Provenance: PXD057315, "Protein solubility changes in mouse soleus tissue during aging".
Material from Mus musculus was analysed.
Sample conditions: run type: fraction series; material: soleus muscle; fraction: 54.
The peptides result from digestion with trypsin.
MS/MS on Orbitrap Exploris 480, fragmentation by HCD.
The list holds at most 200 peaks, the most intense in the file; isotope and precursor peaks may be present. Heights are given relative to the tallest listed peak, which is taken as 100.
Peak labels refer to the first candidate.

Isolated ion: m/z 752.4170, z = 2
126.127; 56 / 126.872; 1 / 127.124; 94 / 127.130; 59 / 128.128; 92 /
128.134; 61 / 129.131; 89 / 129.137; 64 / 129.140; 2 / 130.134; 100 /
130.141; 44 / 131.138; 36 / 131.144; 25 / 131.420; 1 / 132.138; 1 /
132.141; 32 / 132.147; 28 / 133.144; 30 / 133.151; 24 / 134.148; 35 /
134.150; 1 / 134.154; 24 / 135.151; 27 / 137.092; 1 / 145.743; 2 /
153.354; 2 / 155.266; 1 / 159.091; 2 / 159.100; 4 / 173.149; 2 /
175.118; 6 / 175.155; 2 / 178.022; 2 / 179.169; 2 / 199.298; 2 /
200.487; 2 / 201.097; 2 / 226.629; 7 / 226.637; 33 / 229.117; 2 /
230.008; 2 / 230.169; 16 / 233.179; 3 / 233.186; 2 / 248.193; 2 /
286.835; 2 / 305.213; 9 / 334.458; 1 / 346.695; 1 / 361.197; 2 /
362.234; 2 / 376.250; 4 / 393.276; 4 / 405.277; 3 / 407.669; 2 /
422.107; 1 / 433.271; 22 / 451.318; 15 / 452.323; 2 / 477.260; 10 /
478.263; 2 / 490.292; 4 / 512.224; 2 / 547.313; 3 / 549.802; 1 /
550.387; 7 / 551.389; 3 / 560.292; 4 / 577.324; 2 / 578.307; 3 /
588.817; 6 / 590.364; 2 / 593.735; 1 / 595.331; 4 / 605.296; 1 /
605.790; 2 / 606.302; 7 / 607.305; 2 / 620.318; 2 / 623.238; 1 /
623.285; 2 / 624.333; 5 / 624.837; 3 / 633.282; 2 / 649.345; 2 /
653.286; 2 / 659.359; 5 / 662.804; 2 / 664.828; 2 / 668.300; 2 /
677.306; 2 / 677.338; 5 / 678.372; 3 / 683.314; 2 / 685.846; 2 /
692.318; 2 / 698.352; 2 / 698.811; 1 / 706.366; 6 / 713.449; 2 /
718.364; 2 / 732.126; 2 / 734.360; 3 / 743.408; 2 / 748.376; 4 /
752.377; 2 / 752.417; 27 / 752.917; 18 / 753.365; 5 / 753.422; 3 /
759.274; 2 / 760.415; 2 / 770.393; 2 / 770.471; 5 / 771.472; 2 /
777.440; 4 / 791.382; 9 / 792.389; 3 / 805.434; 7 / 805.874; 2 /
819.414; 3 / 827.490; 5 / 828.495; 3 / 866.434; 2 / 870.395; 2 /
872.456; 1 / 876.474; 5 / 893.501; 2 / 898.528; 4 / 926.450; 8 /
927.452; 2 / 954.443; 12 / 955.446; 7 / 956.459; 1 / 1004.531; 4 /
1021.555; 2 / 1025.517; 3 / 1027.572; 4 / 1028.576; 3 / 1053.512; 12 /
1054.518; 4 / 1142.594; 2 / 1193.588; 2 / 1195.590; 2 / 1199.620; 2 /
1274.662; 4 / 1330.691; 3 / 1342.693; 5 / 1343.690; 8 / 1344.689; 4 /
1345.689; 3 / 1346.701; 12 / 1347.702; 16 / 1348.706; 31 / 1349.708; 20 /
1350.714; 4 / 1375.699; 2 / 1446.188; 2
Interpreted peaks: y1 (451.318), y2 (550.387), y3 (713.449), y4 (770.471), y5 (827.490), y6 (898.528), y7 (1027.572), y8 (1142.594), b1 (362.234), b2 (477.260), b3 (606.302), b4 (677.338), b5 (734.360), b6 (791.382), b7 (954.443), b8 (1053.512), a3 (578.307), a4 (649.345), a5 (706.366), a7 (926.450), a8 (1025.517), prec-H2O 2+ (743.408), prec 2+ (752.417), whole tag (305.213), tag reporter (126.127), tag reporter (127.124), tag reporter (127.130), tag reporter (128.128), tag reporter (128.134), tag reporter (129.131), tag reporter (129.137), tag reporter (129.140), tag reporter (130.134), tag reporter (130.141), tag reporter (131.138), tag reporter (131.144), tag reporter (132.138), tag reporter (132.141), tag reporter (132.147), tag reporter (133.144), tag reporter (133.151), tag reporter (134.148), tag reporter (134.150), tag reporter (134.154), tag reporter (135.151), y1 iso1 (452.323), b2 iso1 (478.263), y2 iso1 (551.389), b3 iso1 (607.305), prec 2+ iso1 (752.917), prec 2+ iso2 (753.422), y4 iso1 (771.472), b6 iso1 (792.389), y5 iso1 (828.495), a7 iso1 (927.452), b7 iso1 (955.446), y7 iso1 (1028.576), b8 iso1 (1054.518)
Possible sequences: {"[TMTpro]-GDEAGGYVK[TMTpro]": 0.99}
Modified residues: a TMTpro tag on the N-terminus and a TMTpro tag on K9 | Formula: C54[13C]14H108N12[15N]4O21 | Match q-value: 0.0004 | From protein: SH3 and cysteine-rich domain-containing protein 3 (Stac3, Q8BZ71) | Order taken from the database: none